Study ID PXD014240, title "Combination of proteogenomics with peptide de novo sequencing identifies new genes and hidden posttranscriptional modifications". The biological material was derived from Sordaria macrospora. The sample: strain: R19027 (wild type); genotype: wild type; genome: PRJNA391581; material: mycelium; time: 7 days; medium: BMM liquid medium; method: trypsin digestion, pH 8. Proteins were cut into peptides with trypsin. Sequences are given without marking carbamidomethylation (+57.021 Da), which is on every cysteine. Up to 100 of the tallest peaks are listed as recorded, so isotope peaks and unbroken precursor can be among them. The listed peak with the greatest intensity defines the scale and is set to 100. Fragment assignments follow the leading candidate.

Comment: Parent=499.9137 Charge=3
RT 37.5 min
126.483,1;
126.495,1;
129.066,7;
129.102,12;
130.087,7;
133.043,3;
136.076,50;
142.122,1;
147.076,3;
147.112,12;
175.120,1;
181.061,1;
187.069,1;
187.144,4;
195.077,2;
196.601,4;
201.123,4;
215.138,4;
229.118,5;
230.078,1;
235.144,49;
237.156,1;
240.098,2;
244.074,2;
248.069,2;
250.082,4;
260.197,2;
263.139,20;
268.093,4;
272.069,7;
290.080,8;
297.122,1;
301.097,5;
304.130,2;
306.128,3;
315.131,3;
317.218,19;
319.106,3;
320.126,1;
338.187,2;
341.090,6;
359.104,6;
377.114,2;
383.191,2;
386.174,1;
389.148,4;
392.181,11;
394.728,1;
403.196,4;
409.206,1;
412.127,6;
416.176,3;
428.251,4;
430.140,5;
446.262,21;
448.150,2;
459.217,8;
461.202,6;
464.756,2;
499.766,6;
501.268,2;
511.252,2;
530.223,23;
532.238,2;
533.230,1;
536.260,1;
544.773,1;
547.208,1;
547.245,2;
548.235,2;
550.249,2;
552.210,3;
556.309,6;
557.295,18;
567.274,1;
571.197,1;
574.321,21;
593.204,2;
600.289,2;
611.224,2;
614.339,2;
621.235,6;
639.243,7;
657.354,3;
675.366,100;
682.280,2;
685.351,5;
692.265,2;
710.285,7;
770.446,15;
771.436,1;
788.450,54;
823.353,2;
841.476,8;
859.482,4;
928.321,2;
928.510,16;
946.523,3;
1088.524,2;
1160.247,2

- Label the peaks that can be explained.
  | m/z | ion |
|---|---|
| 147.112 | y1+ +K |
| 260.197 | y2+ +L |
| 317.218 | y3+ +G |
| 446.262 | y4+ +E |
| 574.321 | y5+ +Q |
| 675.366 | y6+ +T |
| 338.187 | y6++ |
| 788.450 | y7+ +L |
| 394.728 | y7++ |
| 859.482 | y8+ +A |
| 946.523 | y9+ +S |
| 263.139 | b2+ +YV |
| 392.181 | b3+ +E |
| 552.210 | b4+ +C |
| 639.243 | b5+ +S |
| 710.285 | b6+ +A |
| 129.102 | y1-H2O+ |
| 130.087 | y1-NH3+ |
| 428.251 | y4-H2O+ |
| 556.309 | y5-H2O+ |
| 557.295 | y5-NH3+ |
| 657.354 | y6-H2O+ |
| 770.446 | y7-H2O+ |
| 841.476 | y8-H2O+ |
| 928.510 | y9-H2O+ |
| 464.756 | y9-H2O++ |
| 544.773 | y10-H2O++ |
| 621.235 | b5-H2O+ |
| 692.265 | b6-H2O+ |
| 235.144 | a2+ |
| 682.280 | a6+ |
| 187.069 | int(EG) |
| 187.144 | int(LT-CO) |
| 201.123 | int(VE-CO) |
| 215.138 | int(LT) |
| 229.118 | int(VE) |
| 248.069 | int(CS) |
| 272.069 | int(EC-H2O) |
| 290.080 | int(EC) |
| 301.097 | int(CSA-H2O) |
| 315.131 | int(QEG) |
| 319.106 | int(CSA) |
| 359.104 | int(ECS-H2O) |
| 377.114 | int(ECS) |
| 389.148 | int(VEC) |
| 416.176 | int(TQEG) |
| 448.150 | int(ECSA) |
| 133.043 | Imm-C(cam) |
| 136.076 | Imm-Y |

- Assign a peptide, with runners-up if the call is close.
  YVECSALTQEGLK
ID confidence: high, 99%
Alternative assignments: n/a

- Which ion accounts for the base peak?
  At m/z 675.366 the ion is y6+, which denotes the last 6 residues (TQEGLK), charge 1+.